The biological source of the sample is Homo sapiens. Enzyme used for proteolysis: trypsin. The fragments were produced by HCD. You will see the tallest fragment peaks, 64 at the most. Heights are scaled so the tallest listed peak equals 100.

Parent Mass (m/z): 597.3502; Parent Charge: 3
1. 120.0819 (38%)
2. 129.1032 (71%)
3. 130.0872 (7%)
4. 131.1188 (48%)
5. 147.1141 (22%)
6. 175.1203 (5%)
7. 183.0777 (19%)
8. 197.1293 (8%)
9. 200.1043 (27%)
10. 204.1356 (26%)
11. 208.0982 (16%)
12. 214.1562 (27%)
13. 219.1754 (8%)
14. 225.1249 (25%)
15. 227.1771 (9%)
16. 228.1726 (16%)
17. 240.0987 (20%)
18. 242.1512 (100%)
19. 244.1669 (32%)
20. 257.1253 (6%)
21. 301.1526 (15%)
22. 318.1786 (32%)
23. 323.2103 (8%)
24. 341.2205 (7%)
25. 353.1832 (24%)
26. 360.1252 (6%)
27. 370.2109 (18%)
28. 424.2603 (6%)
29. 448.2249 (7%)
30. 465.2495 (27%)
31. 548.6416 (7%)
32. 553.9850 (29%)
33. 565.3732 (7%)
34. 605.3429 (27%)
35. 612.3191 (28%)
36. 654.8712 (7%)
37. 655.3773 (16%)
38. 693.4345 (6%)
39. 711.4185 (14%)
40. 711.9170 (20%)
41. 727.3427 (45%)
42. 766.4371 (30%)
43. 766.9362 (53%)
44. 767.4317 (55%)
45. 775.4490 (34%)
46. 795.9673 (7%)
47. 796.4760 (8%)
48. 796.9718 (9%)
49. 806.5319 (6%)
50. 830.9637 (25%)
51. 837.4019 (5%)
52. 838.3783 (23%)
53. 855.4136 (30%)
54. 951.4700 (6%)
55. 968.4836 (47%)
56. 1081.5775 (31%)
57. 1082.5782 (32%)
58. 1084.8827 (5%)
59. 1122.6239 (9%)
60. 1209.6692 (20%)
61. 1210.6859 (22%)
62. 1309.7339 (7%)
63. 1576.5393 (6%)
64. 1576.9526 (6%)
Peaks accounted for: 120.0819 Imm-F; 129.1032 y1-H2O; 130.0872 y1-NH3; 147.1141 y1; 204.1356 y2; 301.1526 y3-NH3; 318.1786 y3; 448.2249 y4-NH3; 465.2495 y4; 605.3429 y10^2; 612.3191 y5; 727.3427 y6; 837.4019 y7-H2O; 838.3783 y7-NH3; 855.4136 y7; 951.4700 y8-NH3; 968.4836 y8; 1081.5775 y9; 1082.5782 y9 M+1; 1209.6692 y10
Assignment: IPKIQ(+0.98)KLLQDFFNGK
Confidence: 98%
PTMs: deamidation on Q5
Calculated mass: 1789.0138 Da
Backbone bonds with an ion: 10 of 14
Neutral mass: 1789.029 Da
Residues the ladder does not order: I1-Q5